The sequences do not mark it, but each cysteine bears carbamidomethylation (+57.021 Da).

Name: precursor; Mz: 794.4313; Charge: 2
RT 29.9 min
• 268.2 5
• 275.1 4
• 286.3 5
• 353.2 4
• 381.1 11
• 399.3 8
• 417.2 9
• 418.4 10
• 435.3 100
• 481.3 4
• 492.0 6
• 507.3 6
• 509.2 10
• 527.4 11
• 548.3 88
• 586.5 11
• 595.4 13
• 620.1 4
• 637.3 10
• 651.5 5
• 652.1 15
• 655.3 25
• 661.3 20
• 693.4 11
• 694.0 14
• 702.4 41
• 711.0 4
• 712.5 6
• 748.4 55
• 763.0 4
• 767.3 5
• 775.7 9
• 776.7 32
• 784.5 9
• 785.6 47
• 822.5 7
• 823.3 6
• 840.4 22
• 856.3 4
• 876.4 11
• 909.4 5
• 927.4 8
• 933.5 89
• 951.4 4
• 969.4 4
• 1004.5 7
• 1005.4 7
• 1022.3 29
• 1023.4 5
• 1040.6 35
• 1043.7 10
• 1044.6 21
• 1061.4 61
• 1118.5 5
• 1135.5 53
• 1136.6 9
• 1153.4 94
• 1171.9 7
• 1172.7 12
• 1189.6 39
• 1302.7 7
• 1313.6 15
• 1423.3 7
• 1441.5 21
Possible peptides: {"ALTLQQGQSIICQK": "confident, 99%"}
PTMs: only the fixed ones
Error: +1.9 ppm
Share of listed intensity explained: 81%
Cleavages seen: 12 of 13
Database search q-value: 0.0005
Precursor neutral mass: 1586.848 Da
Residues the ladder does not order: A1-L2
Ion assignments: {"268.2": "b3-H2O", "275.1": "y2", "286.3": "b3", "381.1": "b4-H2O", "399.3": "b4", "417.2": "y3-H2O", "435.3": "y3", "509.2": "b5-H2O", "527.4": "b5", "548.3": "y4", "586.5": "y10-H2O++", "595.4": "y10++", "637.3": "b6-H2O", "652.1": "y11++", "655.3": "b6", "661.3": "y5", "693.4": "y12-H2O++", "702.4": "y12++", "712.5": "b7", "748.4": "y6", "785.6": "p-H2O++", "822.5": "b8-H2O", "840.4": "b8", "876.4": "y7", "909.4": "b9-H2O", "927.4": "b9", "933.5": "y8", "1040.6": "b10", "1044.6": "y9-NH3", "1061.4": "y9", "1135.5": "b11-H2O", "1153.4": "b11", "1189.6": "y10", "1302.7": "y11", "1313.6": "b12", "1441.5": "b13"}

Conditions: Organisms in this study: Acetobacterium wieringae and Anaerotignum neopropionicum DSM 3847. Sample details: strain: Acetobacterium wieringae strain JM + Anaerotignum neopropionicum DSM 3847; material: cell pellet; treatment: carbon monoxide with 20 mM acetate; medium: basal medium with 1 mM formate, 0.1 g/L yeast extract, 20 mM acetate, CO/N2/CO2 (50:30:20) headspace; time: day 15; extract: SDS lysate, in-gel trypsin digest; fraction: gel slice 3. Protease used: trypsin. Measured on LTQ Orbitrap (CID). Fragment masses are of low resolution, good to about 0.5 m/z.